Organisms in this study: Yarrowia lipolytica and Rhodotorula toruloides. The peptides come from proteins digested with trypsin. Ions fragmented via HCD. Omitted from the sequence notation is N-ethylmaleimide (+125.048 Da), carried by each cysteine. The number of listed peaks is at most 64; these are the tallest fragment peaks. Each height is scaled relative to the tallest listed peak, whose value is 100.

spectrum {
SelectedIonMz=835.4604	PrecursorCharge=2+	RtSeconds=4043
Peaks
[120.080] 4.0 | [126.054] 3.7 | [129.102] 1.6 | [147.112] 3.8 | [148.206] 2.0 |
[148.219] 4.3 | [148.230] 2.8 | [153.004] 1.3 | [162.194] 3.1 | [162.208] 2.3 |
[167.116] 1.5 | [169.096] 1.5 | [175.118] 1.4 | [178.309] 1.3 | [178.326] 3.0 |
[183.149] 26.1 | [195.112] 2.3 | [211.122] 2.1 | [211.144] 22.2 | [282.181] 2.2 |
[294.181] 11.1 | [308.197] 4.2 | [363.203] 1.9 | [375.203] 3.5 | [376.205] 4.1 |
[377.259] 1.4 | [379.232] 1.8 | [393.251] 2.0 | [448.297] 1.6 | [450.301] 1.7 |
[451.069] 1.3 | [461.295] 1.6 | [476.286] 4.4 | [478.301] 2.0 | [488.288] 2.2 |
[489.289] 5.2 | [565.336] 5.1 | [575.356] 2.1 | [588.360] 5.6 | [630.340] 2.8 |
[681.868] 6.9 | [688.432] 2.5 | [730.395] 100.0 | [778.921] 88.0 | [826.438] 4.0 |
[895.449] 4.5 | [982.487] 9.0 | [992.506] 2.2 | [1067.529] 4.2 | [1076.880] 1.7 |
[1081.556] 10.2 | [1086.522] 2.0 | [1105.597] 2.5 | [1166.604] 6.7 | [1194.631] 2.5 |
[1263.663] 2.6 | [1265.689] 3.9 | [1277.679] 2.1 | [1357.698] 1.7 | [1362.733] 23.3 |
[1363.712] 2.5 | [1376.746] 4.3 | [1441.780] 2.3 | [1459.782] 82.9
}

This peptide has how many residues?
The peptide has 16 residues.

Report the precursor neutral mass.
M = (m/z − 1.00728) × 2 = 1668.906 Da.

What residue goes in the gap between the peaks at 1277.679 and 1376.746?
Spacing 99.067 -> valine (V), residue mass 99.068.

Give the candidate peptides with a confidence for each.
1. LPPPAIVSNTDTAVFK (confidence 99%)

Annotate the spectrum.
F immonium (120.080); y1-H2O (129.102); y1 (147.112); int. PP-CO (167.116); int. PA (169.096); a2 (183.149); int. PP (195.112); b2 (211.144); int. PAI (282.181); y2 (294.181); b3 (308.197); int. PPPA (363.203); int. PPAI (379.232); y3 (393.251); b5 (476.286); int. PPAIV (478.301); y5 (565.336); int. PPPAIV (575.356); y13(2+) (681.868); b7 (688.432); y14(2+) (730.395); y15(2+) (778.921); y8 (895.449); y9 (982.487); y10 (1081.556); b11 (1105.597); y11 (1194.631); y12 (1265.689); b13 (1277.679); y13 (1362.733); b14 (1376.746); y14-H2O (1441.780); y14 (1459.782)